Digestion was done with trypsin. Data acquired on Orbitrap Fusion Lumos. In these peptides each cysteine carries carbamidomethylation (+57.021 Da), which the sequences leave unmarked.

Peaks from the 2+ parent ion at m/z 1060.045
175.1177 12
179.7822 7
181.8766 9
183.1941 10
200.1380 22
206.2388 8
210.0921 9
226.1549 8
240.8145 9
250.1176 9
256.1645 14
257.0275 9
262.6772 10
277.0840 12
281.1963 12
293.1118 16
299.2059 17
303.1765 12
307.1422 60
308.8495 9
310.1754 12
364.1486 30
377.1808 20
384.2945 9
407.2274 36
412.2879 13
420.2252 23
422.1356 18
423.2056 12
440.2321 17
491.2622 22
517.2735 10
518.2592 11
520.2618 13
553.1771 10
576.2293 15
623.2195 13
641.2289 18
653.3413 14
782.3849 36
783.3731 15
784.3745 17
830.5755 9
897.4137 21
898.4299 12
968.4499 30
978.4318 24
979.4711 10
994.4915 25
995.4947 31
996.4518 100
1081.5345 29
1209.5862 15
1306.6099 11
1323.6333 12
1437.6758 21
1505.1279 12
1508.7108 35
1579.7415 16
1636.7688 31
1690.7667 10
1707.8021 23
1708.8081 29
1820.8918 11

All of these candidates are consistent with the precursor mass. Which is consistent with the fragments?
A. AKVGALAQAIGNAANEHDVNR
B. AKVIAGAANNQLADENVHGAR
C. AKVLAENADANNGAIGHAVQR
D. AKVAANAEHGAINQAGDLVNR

AKVIAGAANNQLADENVHGAR, labeled B.

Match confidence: 99%
Assigned peaks:
  175.1177 y1
  303.1765 y3
  440.2321 y4
  653.3413 y6
  782.3849 y7
  897.4137 y8
  968.4499 y9
  1081.5345 y10
  1209.5862 y11
  1323.6333 y12
  1437.6758 y13
  1508.7108 y14
  1579.7415 y15
  1636.7688 y16
  1707.8021 y17
  1820.8918 y18
  200.1380 b2
  299.2059 b3
  412.2879 b4
  423.2056 y4-NH3
  1306.6099 y12-NH3
  1690.7667 y17-NH3
  281.1963 b3-H2O
  384.2945 a4
  1708.8081 y17 13C